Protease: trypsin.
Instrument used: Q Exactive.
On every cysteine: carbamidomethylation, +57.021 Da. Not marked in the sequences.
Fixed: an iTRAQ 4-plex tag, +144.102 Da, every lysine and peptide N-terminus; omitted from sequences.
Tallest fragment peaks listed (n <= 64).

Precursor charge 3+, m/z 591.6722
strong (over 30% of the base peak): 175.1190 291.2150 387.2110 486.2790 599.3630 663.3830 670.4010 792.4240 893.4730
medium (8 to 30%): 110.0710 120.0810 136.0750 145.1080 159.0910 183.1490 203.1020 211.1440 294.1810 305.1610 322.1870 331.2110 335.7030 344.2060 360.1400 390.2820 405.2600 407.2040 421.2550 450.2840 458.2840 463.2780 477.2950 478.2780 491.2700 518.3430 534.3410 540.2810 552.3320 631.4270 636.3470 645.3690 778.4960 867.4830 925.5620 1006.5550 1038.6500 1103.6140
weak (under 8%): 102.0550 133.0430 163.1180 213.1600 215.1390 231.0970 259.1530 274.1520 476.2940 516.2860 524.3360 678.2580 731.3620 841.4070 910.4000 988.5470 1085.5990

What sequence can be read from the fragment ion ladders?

The precursor appears at m/z 591.6722 with charge 3+; its neutral mass is 1771.995 Da.

y-ion series, C-terminus onward, starting at 19.018 (water plus a proton):
y1 175.1190: +156.1012 = R
y2 322.1870: +147.0680 = F
y3 421.2550: +99.0680 = V
y4 534.3410: +113.0860 = L/I
y5 663.3830: +129.0420 = E
y6 792.4240: +129.0410 = E
y7 893.4730: +101.0490 = T
y8 1006.5550: +113.0820 = L/I
y9 1103.6140: +97.0590 = P
Last y ion to whole peptide (MH+): 669.39 = a gap (residues unknown)

From the N-terminus, the b series, with one proton (1.007) as its origin:
b1 259.1530: +258.1457 = N with the terminal +144.10
b2 387.2110: +128.0580 = Q
b3 486.2790: +99.0680 = V
b4 599.3630: +113.0840 = L/I
b5 670.4010: +71.0380 = A

The matched sequence, NQVIAPLTEELVFR, has a theoretical mass of 1771.995 Da. Note that the steps do not separate L from I.

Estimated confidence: 99%
Fragment assignments:
* 102.0550 = immonium E
* 120.0810 = immonium F
* 145.1080 = cleaved tag
* 175.1190 = y_1
* 183.1490 = int PL-CO
* 203.1020 = int TE-CO
* 211.1440 = int PL
* 213.1600 = int VI
* 215.1390 = int LT
* 231.0970 = int TE
* 259.1530 = b_1
* 305.1610 = y_2-NH3
* 322.1870 = y_2
* 360.1400 = int TEE
* 387.2110 = b_2
* 421.2550 = y_3
* 458.2840 = a_3
* 486.2790 = b_3
* 534.3410 = y_4
* 599.3630 = b_4
* 645.3690 = y_5-H2O
* 663.3830 = y_5
* 670.4010 = b_5
* 792.4240 = y_6
* 893.4730 = y_7
* 988.5470 = y_8-H2O
* 1006.5550 = y_8
* 1085.5990 = y_9-H2O
* 1103.6140 = y_9